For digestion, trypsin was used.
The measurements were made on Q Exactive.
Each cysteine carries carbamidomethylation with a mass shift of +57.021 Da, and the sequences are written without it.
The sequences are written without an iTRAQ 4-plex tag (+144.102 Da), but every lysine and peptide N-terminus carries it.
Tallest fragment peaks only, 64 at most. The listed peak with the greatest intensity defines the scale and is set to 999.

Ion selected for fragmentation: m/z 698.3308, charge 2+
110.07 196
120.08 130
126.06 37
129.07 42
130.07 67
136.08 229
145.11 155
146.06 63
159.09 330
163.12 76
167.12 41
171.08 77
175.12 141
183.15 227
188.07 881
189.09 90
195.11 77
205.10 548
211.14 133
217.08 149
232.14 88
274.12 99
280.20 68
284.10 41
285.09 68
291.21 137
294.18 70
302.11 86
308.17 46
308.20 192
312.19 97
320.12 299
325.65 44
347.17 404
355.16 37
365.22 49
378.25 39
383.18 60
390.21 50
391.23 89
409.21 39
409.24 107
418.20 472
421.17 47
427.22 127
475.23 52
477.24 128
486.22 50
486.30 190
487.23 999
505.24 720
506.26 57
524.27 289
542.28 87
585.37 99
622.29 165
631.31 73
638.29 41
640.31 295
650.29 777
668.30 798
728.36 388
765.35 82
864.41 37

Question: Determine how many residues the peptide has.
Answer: 11 residues in total.

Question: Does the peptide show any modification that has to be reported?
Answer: No, none to report.

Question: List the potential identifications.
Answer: SDASYPPITDW
Confidence: confident

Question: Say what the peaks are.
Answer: 487.23: b4-H2O; 668.30: b5; 650.29: b5-H2O; 505.24: b4; 205.10: y1; 418.20: b3; 347.17: b2; 728.36: y6; 159.09: Imm-W; 320.12: y2; 640.31: a5; 524.27: PPITD internal; 136.08: Imm-Y; 183.15: PI-CO internal; 308.20: PPI internal; 145.11: intact tag; 217.08: TD internal; 211.14: PI internal; 477.24: a4; 427.22: PITD internal; 409.24: PPIT internal; 312.19: PIT internal; 189.09: TD-CO internal; 232.14: b1; 302.11: y2-H2O; 765.35: b6; 195.11: PP internal; 631.31: y5; 294.18: PIT-H2O internal; 390.21: a3; 421.17: y3; 167.12: PP-CO internal